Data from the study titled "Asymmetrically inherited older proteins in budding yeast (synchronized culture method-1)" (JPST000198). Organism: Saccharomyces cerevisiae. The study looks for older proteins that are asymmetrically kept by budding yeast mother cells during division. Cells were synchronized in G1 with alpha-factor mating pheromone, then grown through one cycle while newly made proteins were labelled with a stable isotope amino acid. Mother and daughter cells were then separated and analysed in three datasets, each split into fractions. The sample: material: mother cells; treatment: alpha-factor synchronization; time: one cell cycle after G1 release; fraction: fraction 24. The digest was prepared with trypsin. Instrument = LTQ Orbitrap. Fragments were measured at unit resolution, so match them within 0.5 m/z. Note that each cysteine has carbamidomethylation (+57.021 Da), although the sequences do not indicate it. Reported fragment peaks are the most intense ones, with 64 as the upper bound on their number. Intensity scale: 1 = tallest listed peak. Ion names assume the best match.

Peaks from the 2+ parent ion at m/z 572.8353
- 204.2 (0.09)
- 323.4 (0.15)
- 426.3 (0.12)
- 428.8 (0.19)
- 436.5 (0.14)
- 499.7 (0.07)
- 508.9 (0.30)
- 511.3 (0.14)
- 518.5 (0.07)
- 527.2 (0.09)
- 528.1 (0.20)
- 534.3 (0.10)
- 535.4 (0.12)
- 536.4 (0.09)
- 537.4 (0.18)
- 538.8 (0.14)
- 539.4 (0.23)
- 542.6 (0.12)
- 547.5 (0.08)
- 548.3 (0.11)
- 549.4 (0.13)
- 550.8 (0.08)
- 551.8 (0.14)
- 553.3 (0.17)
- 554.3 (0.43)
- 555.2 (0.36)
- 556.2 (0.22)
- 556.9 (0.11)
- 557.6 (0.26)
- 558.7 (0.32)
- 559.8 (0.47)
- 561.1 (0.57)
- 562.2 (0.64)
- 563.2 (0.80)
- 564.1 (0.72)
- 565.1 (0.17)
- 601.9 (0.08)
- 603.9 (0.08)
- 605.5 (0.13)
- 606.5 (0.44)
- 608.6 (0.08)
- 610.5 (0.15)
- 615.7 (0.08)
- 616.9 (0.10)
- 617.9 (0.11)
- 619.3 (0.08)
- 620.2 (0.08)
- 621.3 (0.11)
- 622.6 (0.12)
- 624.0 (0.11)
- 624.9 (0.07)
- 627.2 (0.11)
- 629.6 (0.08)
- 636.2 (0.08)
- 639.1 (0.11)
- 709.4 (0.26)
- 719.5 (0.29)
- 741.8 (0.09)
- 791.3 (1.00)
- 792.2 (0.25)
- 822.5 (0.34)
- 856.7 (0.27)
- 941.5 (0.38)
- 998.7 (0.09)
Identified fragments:
323.4,y3 +LGK[+6.0201]
436.5,y4 +I
535.4,y5 +V
606.5,y6 +A
719.5,y7 +I
856.7,y8 +H
508.9,y9^2 +C
537.4,y10^2 +G
426.3,b4
539.4,b5 +I
610.5,b6 +A
709.4,b7 +V
822.5,b8 +I
518.5,y5-NH3
511.3,a5
Top candidate: AGCHIAVILGK[+6.0201]
Certainty: confident
Other candidates: none
Modifications: a heavy SILAC label on K11
Chemical formula: C44[13C]6H87N15O13S
Calculated mass: 1143.6530 Da
Backbone bonds with an ion: 8 of 10
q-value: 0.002
Protein: Histidine--tRNA ligase, mitochondrial (HTS1, P07263)
Residues: 480-490
Protein's organism: Saccharomyces cerevisiae
Observed mass: 1143.656 Da
Stretches of unproven order: L9-K11